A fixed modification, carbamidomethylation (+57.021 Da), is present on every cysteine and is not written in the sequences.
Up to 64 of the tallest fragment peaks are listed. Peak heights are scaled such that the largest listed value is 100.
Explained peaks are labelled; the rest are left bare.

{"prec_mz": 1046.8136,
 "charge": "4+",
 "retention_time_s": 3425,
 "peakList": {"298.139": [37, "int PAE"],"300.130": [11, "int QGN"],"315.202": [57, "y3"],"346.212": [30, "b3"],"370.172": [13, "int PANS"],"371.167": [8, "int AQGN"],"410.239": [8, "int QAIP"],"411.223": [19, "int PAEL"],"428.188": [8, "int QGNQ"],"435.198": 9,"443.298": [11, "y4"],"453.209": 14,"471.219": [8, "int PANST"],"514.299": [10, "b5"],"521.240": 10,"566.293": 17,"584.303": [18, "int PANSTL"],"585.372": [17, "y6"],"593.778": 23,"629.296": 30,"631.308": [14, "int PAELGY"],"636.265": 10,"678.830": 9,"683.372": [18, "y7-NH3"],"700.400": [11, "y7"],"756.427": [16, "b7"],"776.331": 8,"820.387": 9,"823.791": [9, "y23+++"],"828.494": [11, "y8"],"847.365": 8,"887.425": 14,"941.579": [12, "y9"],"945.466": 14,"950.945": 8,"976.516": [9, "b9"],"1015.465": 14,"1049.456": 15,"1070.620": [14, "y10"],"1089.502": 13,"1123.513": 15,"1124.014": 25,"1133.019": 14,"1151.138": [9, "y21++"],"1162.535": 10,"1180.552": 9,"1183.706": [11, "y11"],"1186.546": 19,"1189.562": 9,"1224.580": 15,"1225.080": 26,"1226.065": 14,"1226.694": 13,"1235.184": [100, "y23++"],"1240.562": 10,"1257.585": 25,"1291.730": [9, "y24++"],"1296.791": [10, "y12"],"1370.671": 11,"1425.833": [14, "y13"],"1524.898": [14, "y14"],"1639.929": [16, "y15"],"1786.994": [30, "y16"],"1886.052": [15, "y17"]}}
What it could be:
#1 FVVPAELGYGAQGNQAIPANSTLVFDVELLEIKDAAKPAK (confident, 99%)
Modifications: none; Formula: C191H303N47O58; Share of listed intensity explained: 58%; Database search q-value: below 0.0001; Protein: Peptidyl-prolyl cis-trans isomerase (fkpA, B6EPR0)
Probably mixed in: VMVTSHLGRPTEGEYNEEFSLAPVVNYLNDALDCDVK (4+), giving 521.240 [y4], 636.265 [y5], 820.387 [y7], 1049.456 [y9], 1162.535 [y10]

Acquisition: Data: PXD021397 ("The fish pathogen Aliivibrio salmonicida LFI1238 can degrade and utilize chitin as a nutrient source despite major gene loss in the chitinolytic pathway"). Organism: Aliivibrio salmonicida LFI1238. Recorded for this sample: strain: LFI1238; medium: minimal medium with 1% beta-chitin as sole carbon source; time: mid-exponential phase. Digestion of the proteins employed trypsin. Fragmentation: HCD; instrument: Q Exactive.